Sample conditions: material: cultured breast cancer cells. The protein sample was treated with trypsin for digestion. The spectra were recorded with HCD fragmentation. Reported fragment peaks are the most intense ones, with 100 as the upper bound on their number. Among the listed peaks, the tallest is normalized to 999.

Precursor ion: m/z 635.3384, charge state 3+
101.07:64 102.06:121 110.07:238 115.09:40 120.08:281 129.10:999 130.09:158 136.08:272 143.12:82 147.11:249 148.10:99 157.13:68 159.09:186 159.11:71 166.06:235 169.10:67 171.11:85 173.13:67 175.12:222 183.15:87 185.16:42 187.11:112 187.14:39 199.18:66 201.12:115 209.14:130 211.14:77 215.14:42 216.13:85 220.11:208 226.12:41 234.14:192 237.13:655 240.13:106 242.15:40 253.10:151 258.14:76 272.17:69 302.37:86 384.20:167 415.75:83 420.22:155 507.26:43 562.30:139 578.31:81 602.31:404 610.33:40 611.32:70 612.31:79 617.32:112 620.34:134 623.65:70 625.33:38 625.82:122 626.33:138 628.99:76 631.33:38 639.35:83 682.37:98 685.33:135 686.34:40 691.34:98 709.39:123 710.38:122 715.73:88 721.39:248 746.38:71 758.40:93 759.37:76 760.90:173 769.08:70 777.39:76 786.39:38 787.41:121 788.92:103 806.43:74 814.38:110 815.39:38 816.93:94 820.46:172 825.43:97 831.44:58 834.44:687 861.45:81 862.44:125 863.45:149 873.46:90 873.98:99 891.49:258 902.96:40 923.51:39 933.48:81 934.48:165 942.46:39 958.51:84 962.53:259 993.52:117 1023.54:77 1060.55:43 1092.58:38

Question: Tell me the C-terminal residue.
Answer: Lysine (K)

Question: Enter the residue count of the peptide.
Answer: A total of 17 residues.

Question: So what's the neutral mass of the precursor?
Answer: 1902.993 Da, i.e. (m/z − 1.00728) × 3.

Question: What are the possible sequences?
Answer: VHFTAEEKAAVTSLWSK, 90%

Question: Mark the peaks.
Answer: 102.06: Imm-E; 110.07: Imm-H; 120.08: Imm-F; 129.10: y1-H2O+; 130.09: y1-NH3+; 147.11: y1+; 159.09: Imm-W; 209.14: a2+; 216.13: y2-H2O+; 234.14: y2+; 237.13: b2+; 242.15: internal AAV; 384.20: b3+; 420.22: y3+; 507.26: b9++; 602.31: y16+++; 620.34: y5+; 685.33: b6+; 686.34: b13++; 710.38: y13++; 721.39: y6+; 760.90: y14++; 814.38: b7+; 820.46: y7+; 825.43: y15-H2O++; 834.44: y15++; 891.49: y8+; 902.96: y16++; 942.46: b8+; 962.53: y9+